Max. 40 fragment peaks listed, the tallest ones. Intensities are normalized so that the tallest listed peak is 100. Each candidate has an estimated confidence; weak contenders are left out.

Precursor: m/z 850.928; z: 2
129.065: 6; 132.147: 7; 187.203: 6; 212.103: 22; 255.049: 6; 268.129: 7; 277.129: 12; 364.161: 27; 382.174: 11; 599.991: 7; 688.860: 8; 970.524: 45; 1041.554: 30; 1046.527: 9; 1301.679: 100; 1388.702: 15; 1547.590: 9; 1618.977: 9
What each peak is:
mz,ion
212.10,b2
382.17,b4-H2O
970.52,y8
1041.55,y9
1301.68,y11
1388.70,y12
Proposed peptide: NPTSPYAPLNEQEIK (90%)
Modifications: none; Formula: C75H117N19O26; Matched intensity: 66%

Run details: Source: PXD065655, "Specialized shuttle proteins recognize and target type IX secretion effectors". Sample organism: Flavobacterium johnsoniae. Sample details: strain: CJ1827 (streptomycin-resistant derivative of ATCC 17061); material: cell lysate; medium: Casitone Yeast Extract (CYE); extract: anti-GFP co-immunoprecipitation after DSSO cross-linking. Proteins were cut into peptides with trypsin. Measured on Q Exactive Plus. Where isotope peaks gave a fragment's charge, it was converted to its singly charged m/z.